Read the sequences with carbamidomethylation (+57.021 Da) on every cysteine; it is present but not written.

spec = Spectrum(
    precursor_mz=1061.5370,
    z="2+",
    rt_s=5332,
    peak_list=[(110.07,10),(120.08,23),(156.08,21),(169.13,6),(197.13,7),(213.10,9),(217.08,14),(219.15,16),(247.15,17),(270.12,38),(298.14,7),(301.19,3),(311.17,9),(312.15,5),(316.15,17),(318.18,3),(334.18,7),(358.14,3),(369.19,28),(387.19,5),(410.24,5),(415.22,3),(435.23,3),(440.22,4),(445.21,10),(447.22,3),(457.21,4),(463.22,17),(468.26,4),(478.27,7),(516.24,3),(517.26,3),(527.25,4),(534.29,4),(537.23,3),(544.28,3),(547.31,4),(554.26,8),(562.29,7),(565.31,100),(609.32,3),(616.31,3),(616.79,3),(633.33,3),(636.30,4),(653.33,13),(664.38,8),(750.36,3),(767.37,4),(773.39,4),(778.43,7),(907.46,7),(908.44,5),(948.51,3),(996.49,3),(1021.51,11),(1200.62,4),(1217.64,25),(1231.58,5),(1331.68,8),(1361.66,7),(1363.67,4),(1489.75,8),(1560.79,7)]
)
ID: FVSEVAGTNPVNENVPVVGGH, probability 99%
Modifications: none | Monoisotopic mass: 2121.0491 Da | Error: +4.9 ppm | Intensity explained: 85% | Cleavages seen: 17 of 20 | Organism: Candida albicans | Residues the ladder does not order: F1-V2, G7-T8, P10-V11
Fragment assignments: {"156.08": "y1+", "213.10": "y2+", "270.12": "y3+", "369.19": "y4+", "468.26": "y5+", "565.31": "y6+", "664.38": "y7+", "778.43": "y8+", "907.46": "y9+", "1021.51": "y10+", "1217.64": "y12+", "609.32": "y12++", "1331.68": "y13+", "1489.75": "y15+", "1560.79": "y16+", "247.15": "b2+", "334.18": "b3+", "463.22": "b4+", "562.29": "b5+", "633.33": "b6+", "445.21": "b4-H2O+", "544.28": "b5-H2O+", "773.39": "b8-H2O+", "219.15": "a2+", "435.23": "a4+", "169.13": "int. PV-CO", "197.13": "int. PV", "217.08": "int. SE", "298.14": "int. VSE-H2O", "311.17": "int. NPV", "316.15": "int. VSE", "358.14": "int. NEN", "387.19": "int. SEVA", "410.24": "int. NVPV", "415.22": "int. VSEV", "440.22": "int. PVNE", "457.21": "int. VNEN", "554.26": "int. PVNEN", "653.33": "int. PVNENV", "110.07": "H immonium", "120.08": "F immonium"}

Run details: Taxon: Candida albicans. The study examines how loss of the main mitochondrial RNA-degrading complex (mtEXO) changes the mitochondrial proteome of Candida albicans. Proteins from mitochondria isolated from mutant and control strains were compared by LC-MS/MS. The sample: material: isolated mitochondria; extract: FASP trypsin digest. Protease: trypsin. Data were collected with HCD fragmentation on LTQ Orbitrap Elite.